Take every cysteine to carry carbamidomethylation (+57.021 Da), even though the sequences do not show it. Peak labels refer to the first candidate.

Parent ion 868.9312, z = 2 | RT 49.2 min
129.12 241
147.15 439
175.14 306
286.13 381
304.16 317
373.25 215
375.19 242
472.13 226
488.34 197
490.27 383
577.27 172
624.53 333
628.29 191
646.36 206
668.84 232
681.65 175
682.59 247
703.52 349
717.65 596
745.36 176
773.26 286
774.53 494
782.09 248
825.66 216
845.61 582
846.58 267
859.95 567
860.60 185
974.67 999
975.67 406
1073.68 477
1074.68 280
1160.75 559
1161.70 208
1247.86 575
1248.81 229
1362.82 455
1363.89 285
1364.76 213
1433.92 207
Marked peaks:
y3 +LLK: 373.25
y4 +D: 488.34
y6 +SK: 703.52
y7 +A: 774.53
y8 +A: 845.61
y9 +E: 974.67
y10 +V: 1073.68
y11 +S: 1160.75
y12 +S: 1247.86
y12^2+: 624.53
y13 +D: 1362.82
y14 +A: 1433.92
y14^2+: 717.65
y15^2+ +E: 782.09
y16^2+ +S: 825.66
b2 +SS: 175.14
b3 +E: 304.16
b4 +A: 375.19
b5 +D: 490.27
b6 +S: 577.27
y1-H2O: 129.12
b3-H2O: 286.13
b5-H2O: 472.13
b7-H2O: 646.36
b8-H2O: 745.36
y1 or a2: 147.15
precursor-H2O^2+: 859.95
y8 isotope: 846.58
y9 isotope: 975.67
y10 isotope: 1074.68
y11 isotope: 1161.70
y12 isotope: 1248.81
y13 isotope: 1363.89
ID: SSEADSSVEAASKDLLK (0.99)
Modified residues: none; Calculated mass: 1735.8476 Da; Precursor mass error: +0.1 ppm; Share of listed intensity explained: 89%; Cleavages seen: 13 of 16; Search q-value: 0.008; Taxon: Toxoplasma gondii; Precursor neutral mass: 1735.848 Da; Stretches of unproven order: S12-K13, L15-K17

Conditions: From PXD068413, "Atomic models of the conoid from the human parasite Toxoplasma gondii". Species sampled: Toxoplasma gondii. Digestion was done with trypsin. Measurements were performed with Orbitrap Eclipse as the instrument. The fragment scans are low resolution (about ±0.5 m/z).